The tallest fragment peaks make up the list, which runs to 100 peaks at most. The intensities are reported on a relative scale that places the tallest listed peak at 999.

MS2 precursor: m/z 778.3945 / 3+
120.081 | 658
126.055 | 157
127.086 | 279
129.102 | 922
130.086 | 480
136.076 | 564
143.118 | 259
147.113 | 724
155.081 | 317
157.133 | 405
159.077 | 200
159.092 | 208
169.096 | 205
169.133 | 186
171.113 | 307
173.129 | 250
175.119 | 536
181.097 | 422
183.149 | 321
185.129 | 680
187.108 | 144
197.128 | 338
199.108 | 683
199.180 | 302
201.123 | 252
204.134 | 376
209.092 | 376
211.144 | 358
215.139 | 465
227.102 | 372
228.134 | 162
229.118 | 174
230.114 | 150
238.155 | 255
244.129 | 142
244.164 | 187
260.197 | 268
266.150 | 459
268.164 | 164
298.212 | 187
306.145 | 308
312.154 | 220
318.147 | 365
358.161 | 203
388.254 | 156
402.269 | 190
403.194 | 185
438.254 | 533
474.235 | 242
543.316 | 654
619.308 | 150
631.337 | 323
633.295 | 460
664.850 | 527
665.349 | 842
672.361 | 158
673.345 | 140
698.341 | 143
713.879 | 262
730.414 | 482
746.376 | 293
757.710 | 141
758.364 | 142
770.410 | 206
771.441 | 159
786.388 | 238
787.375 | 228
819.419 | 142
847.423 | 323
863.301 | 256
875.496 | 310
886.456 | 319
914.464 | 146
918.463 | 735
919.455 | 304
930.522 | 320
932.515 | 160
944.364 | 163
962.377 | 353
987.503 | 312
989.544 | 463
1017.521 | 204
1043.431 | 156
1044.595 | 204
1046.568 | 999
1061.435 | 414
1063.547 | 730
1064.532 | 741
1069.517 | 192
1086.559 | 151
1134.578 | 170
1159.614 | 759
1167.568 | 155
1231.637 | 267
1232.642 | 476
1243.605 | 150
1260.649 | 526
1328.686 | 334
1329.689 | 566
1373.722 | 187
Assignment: AVM[+15.9949]ISTPEEITQVATISANGER (90%)
Modified residues: oxidation on M3
Chemical formula: C97H165N27O37S
Cleavages seen: 10 of 21
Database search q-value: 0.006
Peak labels:
* 143.118 = a2
* 171.113 = b2
* 175.119 = y1
* 181.097 = y3(2+)
* 318.147 = b3
* 619.308 = b6
* 633.295 = y6
* 746.376 = y7
* 847.423 = y8
* 918.463 = y9
* 1017.521 = y10
* 1069.517 = b10-H2O
Apparently also in the isolation window: EPPPAPFFEPGELK [z=2] - y1 147.113, b2 227.102, y2 260.197, y5 543.316, y7 819.419, y9 1063.547, y10 1134.578, y11 1231.637, y12 1328.686

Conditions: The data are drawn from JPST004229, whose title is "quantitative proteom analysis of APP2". This one is from Arabidopsis thaliana. Protease: trypsin. Spectra from Orbitrap Exploris 480, fragmentation method HCD.